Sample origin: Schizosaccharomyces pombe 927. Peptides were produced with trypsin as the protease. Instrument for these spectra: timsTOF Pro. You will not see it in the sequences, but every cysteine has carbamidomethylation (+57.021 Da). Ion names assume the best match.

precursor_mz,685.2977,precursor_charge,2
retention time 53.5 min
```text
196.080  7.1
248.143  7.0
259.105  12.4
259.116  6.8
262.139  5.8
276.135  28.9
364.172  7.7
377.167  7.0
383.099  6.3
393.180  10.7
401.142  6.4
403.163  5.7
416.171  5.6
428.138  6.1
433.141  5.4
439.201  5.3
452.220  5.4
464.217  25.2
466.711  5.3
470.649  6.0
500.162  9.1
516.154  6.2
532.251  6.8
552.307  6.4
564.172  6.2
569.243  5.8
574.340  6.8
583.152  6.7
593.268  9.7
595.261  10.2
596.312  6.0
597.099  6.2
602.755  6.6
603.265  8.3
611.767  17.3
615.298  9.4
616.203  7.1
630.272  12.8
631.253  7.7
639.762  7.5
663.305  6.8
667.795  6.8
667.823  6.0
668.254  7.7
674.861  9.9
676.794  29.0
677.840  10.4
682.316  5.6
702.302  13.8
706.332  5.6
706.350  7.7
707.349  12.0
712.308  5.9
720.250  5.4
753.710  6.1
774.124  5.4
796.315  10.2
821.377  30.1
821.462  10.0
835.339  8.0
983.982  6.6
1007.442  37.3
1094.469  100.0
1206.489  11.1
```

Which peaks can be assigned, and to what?
mz,ion
248.143,a2
259.105,b2-NH3
262.139,y2
276.135,b2
393.180,y3
403.163,b4-NH3
464.217,y4
466.711,y8-H2O++
593.268,y5
602.755,y11-H2O++
611.767,y11++
676.794,precursor-NH3++
706.350,y6
821.377,y7
1007.442,y9
1094.469,y10

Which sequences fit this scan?
FQSGEDLEAMDK
Certainty: firm, 99%

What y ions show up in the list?
y2, y3, y4, y5, y6, y7, y9, y10 and y11.